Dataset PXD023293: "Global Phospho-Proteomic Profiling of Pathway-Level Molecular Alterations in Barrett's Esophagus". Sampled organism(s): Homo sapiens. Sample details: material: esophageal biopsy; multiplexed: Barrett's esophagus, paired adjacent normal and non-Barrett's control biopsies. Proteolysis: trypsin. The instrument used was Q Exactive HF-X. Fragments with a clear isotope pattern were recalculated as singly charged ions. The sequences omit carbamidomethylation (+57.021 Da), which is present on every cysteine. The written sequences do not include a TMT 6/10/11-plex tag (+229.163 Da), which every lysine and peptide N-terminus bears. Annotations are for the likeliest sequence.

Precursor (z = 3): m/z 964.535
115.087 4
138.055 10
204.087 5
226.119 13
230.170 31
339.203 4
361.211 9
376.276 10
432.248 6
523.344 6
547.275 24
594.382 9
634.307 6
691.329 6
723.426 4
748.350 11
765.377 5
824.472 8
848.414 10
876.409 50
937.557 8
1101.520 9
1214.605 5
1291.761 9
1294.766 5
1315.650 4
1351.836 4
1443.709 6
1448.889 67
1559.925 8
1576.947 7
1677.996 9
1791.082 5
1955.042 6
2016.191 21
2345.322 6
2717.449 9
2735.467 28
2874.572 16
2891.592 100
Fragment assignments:
- 376.276: y1
- 523.344: y2
- 594.382: y3
- 723.426: y4
- 824.472: y5
- 937.557: y6
- 1351.836: y8
- 1448.889: y9
- 1576.947: y10
- 1677.996: y11
- 1791.082: y12
- 2016.191: y14
- 2345.322: y18
- 361.211: b1
- 432.248: b2
- 547.275: b3
- 634.307: b4
- 691.329: b5
- 748.350: b6
- 876.409: b7
- 1101.520: b9
- 1214.605: b10
- 1315.650: b11
- 1443.709: b12
- 1955.042: b15
- 1559.925: y10-NH3
- 848.414: a7
- 2891.592: precursor
- 226.119: internal QP
- 339.203: internal PQL
- 230.170: tag ion
Best match: MADSGGQPQLTQPGKLTEAFK, probability 0.99
PTMs: only the fixed ones
Chemical formula: C119[13C]12H214N29[15N]3O38S
Theoretical neutral mass: 2890.5831 Da
Cleavages seen: 18 of 20
Species: Homo sapiens